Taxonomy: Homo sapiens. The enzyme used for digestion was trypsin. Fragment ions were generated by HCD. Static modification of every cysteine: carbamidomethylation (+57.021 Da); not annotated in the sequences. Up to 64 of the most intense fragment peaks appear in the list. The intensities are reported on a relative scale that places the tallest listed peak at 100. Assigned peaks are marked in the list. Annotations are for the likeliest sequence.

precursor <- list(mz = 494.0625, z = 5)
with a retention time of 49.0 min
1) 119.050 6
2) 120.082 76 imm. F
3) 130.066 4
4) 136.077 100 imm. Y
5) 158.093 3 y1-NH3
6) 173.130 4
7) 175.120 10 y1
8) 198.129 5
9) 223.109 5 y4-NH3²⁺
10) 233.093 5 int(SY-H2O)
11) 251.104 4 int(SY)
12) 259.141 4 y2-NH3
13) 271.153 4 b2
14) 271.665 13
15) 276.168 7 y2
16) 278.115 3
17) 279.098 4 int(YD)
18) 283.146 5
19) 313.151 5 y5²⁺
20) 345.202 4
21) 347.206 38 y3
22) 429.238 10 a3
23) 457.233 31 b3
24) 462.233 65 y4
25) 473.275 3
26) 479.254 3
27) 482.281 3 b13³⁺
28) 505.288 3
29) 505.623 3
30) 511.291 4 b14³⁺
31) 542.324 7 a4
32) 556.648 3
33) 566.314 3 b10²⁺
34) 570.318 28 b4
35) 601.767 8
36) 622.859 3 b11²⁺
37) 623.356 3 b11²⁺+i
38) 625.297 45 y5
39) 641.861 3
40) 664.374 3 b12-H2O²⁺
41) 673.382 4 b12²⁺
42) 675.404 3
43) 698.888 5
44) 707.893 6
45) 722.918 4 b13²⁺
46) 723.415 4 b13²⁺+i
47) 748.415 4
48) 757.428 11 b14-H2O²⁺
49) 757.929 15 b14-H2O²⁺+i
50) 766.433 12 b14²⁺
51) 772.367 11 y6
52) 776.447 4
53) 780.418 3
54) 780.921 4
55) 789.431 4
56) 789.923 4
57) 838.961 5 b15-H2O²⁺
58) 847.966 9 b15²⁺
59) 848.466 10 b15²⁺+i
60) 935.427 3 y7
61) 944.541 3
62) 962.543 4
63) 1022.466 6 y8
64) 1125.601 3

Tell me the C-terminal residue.
Arginine, written R.

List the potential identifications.
RNWIPAGKHALTVSYFYDATR
Confidence: high

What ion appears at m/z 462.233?
The identity of the m/z 462.233 peak is y4: the last 4 residues (DATR), charge 1+.